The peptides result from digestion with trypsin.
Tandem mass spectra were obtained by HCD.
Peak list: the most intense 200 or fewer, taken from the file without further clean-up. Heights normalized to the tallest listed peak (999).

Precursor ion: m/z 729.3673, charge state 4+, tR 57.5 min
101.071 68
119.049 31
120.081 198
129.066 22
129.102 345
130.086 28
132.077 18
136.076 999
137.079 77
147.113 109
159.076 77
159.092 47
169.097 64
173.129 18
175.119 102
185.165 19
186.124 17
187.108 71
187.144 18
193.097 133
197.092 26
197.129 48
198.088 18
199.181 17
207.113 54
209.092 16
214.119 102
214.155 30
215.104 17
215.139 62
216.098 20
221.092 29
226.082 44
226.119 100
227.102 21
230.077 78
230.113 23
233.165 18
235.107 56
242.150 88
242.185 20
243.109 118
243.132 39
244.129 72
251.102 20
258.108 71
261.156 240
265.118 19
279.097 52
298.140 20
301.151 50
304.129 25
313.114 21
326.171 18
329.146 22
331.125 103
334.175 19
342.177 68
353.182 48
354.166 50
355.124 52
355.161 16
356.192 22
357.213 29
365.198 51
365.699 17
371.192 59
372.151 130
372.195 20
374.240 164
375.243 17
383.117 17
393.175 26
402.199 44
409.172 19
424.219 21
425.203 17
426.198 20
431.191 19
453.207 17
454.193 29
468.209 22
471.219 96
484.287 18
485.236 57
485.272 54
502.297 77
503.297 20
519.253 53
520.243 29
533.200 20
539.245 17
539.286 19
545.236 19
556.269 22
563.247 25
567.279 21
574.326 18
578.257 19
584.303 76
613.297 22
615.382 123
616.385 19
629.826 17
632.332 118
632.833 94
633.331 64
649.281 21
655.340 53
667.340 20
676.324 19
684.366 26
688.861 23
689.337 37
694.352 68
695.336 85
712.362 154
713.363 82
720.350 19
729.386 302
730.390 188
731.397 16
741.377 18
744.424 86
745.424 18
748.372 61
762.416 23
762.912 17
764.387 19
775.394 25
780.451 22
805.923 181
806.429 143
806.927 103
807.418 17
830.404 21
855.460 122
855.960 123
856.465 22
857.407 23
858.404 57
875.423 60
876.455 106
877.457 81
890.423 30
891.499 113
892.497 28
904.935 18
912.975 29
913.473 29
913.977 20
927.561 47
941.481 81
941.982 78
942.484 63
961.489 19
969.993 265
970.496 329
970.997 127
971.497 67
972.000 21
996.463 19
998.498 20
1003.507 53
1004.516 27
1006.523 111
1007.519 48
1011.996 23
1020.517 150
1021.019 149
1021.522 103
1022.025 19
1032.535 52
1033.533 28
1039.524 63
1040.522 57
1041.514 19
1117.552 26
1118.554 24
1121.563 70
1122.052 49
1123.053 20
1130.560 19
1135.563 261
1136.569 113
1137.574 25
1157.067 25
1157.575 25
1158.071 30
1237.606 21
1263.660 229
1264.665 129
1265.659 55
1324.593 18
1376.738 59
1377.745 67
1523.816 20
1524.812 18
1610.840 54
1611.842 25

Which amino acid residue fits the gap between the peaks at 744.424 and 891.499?
Gap of 147.075 observed, consistent with residue mass 147.068 for phenylalanine (F).

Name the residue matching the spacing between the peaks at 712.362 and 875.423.
Between the peaks lies a gap of 163.061, matching tyrosine (Y), for which the residue mass is 163.063.

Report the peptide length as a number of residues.
Residues: 26.

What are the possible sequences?
VNQELAGYTGGDVSFIKEDFELQLNK
Certainty: 0.99

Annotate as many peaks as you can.
- 101.071: imm Q
- 120.081: imm F
- 129.066: int(AG)
- 129.102: y1-H2O
- 130.086: y1-NH3
- 136.076: imm Y
- 137.079: imm Y isotope
- 147.113: y1
- 159.076: int(TG)
- 169.097: int(VS-H2O)
- 186.124: a2
- 187.108: int(VS)
- 193.097: int(GY-CO)
- 197.092: b2-NH3
- 198.088: int(TGG-H2O)
- 207.113: int(SF-CO)
- 214.119: b2
- 214.155: int(LQ-CO)
- 215.104: int(DV)
- 215.139: int(EL-CO)
- 216.098: int(TGG)
- 221.092: int(GY)
- 230.077: int(GGD)
- 230.113: int(QE-CO)
- 235.107: int(SF)
- 242.150: int(LQ)
- 242.185: int(IK)
- 243.109: int(NQ)
- 243.132: int(EL)
- 244.129: y2-NH3
- 258.108: int(QE)
- 261.156: y2
- 265.118: int(YT)
- 329.146: int(GGDV)
- 331.125: int(TGGD)
- 334.175: int(VSF)
- 342.177: b3
- 353.182: int(QEL-H2O)
- 356.192: int(QLN)
- 357.213: y3-NH3
- 371.192: int(QEL)
- 372.151: int(NQE)
- 372.195: int(QEL) isotope
- 374.240: y3
- 375.243: y3 isotope
- 393.175: int(AGYT)
- 453.207: b4-H2O
- 454.193: b4-NH3
- 471.219: b4
- 484.287: y4-H2O
- 485.236: int(NQEL)
- 485.272: y4-NH3
- 502.297: y4
- 503.297: y4 isotope
- 520.243: int(KEDF)
- 567.279: b5-NH3
- 584.303: b5
- 615.382: y5
- 616.385: y5 isotope
- 632.332: y10++
- 632.833: y10++ isotope
- 633.331: y10++ 2nd isotope
- 655.340: b6
- 684.366: a7
- 694.352: b7-H2O
- 695.336: b7-NH3
- 712.362: b7
- 713.363: b7 isotope
- 744.424: y6
- 745.424: y6 isotope
- 762.416: y12++
- 762.912: y12++ isotope
- 805.923: y13++
- 806.429: y13++ isotope
- 806.927: y13++ 2nd isotope
- 855.460: y14++
- 855.960: y14++ isotope
- 856.465: y14++ 2nd isotope
- 857.407: b8-H2O
- 858.404: b8-NH3
- 875.423: b8
- 891.499: y7
- 892.497: y7 isotope
- 912.975: y15++
- 913.473: y15++ isotope
- 913.977: y15++ 2nd isotope
- 941.481: y16++
- 941.982: y16++ isotope
- 942.484: y16++ 2nd isotope
- 961.489: y17-NH3++
- 969.993: y17++
- 970.496: y17++ isotope
- 970.997: y17++ 2nd isotope
- 971.497: y17++ 3rd isotope
- 1006.523: y8
- 1007.519: y8 isotope
- 1011.996: y18-NH3++
- 1020.517: y18++
- 1021.019: y18++ isotope
- 1021.522: y18++ 2nd isotope
- 1022.025: y18++ 3rd isotope
- 1117.552: y9-H2O
- 1118.554: y9-H2O isotope
- 1121.563: y20-H2O++
- 1130.560: y20++
- 1135.563: y9
- 1136.569: y9 isotope
- 1137.574: y9 2nd isotope
- 1157.067: y21-H2O++
- 1157.575: y21-H2O++ isotope
- 1158.071: y21-H2O++ 2nd isotope
- 1263.660: y10
- 1264.665: y10 isotope
- 1265.659: y10 2nd isotope
- 1376.738: y11
- 1377.745: y11 isotope
- 1523.816: y12
- 1524.812: y12 isotope
- 1610.840: y13
- 1611.842: y13 isotope

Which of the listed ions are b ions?
b2, b3, b4, b5, b6, b7 and b8.

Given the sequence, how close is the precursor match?
Calculation gives m/z 729.3672, hence an error of +0.2 ppm.